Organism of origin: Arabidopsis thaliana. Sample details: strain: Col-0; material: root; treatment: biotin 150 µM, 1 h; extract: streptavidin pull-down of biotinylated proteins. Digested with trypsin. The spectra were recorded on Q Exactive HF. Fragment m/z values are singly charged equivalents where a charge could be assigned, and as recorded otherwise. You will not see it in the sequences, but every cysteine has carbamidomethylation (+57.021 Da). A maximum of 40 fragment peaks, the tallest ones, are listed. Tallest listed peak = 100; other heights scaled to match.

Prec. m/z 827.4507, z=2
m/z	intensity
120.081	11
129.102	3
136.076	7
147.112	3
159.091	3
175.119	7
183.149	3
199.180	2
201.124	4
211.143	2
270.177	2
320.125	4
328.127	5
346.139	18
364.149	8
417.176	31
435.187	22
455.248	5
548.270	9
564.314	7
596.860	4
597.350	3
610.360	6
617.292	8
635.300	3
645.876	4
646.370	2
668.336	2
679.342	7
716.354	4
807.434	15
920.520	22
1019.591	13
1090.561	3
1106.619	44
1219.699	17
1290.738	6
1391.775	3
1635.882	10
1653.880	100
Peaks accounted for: y1 +R 175.12 | y4 +EFL 564.31 | y5 +D 679.34 | y6 +K 807.43 | y7 +L 920.52 | y8 +V 1019.59 | y9 +S 1106.62 | y10 +L 1219.70 | y10++ 610.36 | y11 +A 1290.74 | y11++ 645.88 | y12 +T 1391.78 | b3 +[Formyl]-FST 364.15 | b4 +A 435.19 | b5 +L 548.27 | b6 +S 635.30 | b10 1090.56 | b3-H2O 346.14 | b4-H2O 417.18 | b6-H2O 617.29 | b7-H2O 716.35 | precursor 1653.88 | internal LS 201.12 | immonium F 120.08
Candidates:
1) [Formyl]-FSTALSVLKDEFLR [possible, 60%]
2) FS[Formyl]TALSVLKDEFLR [unlikely, 25%]
Same sequence; the site is what is uncertain.
Precursor neutral mass: 1652.887 Da